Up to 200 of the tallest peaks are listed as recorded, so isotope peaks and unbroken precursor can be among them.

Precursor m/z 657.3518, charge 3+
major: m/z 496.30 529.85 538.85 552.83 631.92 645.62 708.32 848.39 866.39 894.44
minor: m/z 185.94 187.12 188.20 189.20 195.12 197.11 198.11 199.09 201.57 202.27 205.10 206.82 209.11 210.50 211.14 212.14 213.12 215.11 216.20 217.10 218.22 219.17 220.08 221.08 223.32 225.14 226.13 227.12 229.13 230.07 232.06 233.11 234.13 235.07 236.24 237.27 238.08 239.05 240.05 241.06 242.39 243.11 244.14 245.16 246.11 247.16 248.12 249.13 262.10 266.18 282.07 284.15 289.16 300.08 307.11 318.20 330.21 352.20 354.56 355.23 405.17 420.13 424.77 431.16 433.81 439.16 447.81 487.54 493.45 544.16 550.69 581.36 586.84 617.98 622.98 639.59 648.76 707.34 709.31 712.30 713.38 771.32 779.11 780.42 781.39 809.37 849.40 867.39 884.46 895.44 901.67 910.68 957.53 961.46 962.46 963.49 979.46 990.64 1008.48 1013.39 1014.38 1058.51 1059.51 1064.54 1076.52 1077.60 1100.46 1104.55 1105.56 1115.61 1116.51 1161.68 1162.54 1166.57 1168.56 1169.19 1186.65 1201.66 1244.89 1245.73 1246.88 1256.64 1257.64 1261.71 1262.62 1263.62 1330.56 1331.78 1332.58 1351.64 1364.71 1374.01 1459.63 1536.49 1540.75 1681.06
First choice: VR[+6.0201]EEIFNPLGTPSQNMK[+4.0251] 99%
Mods: a heavy SILAC label on R2 and a SILAC label on K17
Chemical formula: C79[13C]6H134[2H]4N24O27S
Precursor mass error: -0.0 ppm
Bond coverage: 8 of 16
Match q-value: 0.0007
From protein: Interferon-induced GTP-binding protein Mx2 (MX2, P20592)
Protein positions: 592-608
Taxon: Homo sapiens
Residues the ladder does not order: V1-R2, E3-F6, P12-M16
Peak assignments: 708.32 y6, 354.56 y6²⁺, 809.37 y7, 405.17 y7²⁺, 866.39 y8, 433.81 y8²⁺, 979.46 y9, 1076.52 y10, 538.85 y10²⁺, 262.10 b2, 780.42 b6, 894.44 b7, 447.81 b7²⁺, 496.30 b8²⁺, 1104.55 b9, 552.83 b9²⁺, 1161.68 b10, 581.36 b10²⁺, 1262.62 b11, 631.92 b11²⁺, 910.68 b16²⁺, 424.77 y8-H2O²⁺, 961.46 y9-H2O, 962.46 y9-NH3, 1058.51 y10-H2O, 529.85 y10-H2O²⁺, 586.84 y11-H2O²⁺, 622.98 b11-H2O²⁺, 779.11 b14-H2O²⁺, 544.16 b9-H2O²⁺ or b9-NH3²⁺, 709.31 y6 13C, 867.39 y8 13C, 895.44 b7 13C, 963.49 y9-NH3 13C, 1077.60 y10 13C, 1105.56 b9 13C, 1162.54 b10 13C, 1263.62 b11 13C

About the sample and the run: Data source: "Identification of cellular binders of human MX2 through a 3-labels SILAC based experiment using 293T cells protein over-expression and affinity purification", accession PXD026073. In terms of species, the sample is from Homo sapiens. The study searches for cellular proteins that bind the interferon-induced antiviral protein MX2 in human 293T cells. Tagged MX2, MX1, the MX2 R11-13A mutant, GFP or GFP fused to the MX2 amino-terminal domain, or empty vector were over-expressed in cells labelled by 3-plex SILAC, affinity purified, pooled and compared by binding protein ratios. The sample: strain: 293T; material: cell lysate; extract: streptavidin affinity purification. The proteins underwent trypsin digestion. Measured on LTQ Orbitrap Velos. Expect fragment mass errors of up to 0.5 m/z.